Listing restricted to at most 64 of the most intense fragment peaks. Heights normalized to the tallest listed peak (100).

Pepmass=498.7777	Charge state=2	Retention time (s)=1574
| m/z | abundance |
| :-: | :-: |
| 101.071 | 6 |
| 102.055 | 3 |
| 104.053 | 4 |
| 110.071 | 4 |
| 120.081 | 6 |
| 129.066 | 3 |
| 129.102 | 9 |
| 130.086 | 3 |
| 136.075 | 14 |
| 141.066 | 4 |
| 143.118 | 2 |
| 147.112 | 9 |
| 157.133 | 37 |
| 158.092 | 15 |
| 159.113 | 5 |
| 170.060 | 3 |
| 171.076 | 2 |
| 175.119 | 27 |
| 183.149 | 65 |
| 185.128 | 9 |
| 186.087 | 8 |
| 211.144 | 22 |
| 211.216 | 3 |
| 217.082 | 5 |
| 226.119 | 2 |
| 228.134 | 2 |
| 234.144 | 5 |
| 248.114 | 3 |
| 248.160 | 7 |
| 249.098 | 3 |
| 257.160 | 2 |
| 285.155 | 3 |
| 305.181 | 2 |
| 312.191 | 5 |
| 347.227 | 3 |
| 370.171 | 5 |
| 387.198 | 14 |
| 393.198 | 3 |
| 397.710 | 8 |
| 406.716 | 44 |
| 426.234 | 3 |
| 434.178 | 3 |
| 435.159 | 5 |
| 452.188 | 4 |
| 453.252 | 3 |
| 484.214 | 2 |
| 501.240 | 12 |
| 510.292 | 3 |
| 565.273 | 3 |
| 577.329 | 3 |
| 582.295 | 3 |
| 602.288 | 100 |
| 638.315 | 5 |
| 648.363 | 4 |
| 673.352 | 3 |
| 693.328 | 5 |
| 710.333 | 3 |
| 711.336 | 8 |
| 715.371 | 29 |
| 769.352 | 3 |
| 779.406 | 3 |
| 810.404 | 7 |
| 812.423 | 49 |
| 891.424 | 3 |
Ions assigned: 157.133 a2, 158.092 y1-NH3, 175.119 y1, 183.149 int. IP-CO, 185.128 b2, 211.144 int. IP, 312.191 int. PIT, 370.171 y3-NH3, 387.198 y3, 397.710 y7-H2O++, 406.716 y7++, 426.234 int. PITN, 484.214 y4-NH3, 501.240 y4, 602.288 y5, 638.315 int. PITNPD, 715.371 y6, 812.423 y7
Candidate: AIPITNPDR [firm, 99%]
PTMs: none | Elemental formula: C43H73N13O14 | Matched intensity: 70% | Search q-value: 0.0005

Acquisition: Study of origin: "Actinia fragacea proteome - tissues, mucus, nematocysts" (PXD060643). Taxon: Actinia fragacea. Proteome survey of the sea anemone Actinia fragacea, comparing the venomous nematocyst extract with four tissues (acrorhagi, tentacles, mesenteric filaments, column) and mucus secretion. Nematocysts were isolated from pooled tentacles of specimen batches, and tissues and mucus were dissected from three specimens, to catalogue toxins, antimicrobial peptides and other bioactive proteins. The sample: material: nematocysts; extract: SDT buffer protein extract, trypsin digest. Digestion protease: trypsin. Acquisition instrument: Q Exactive HF.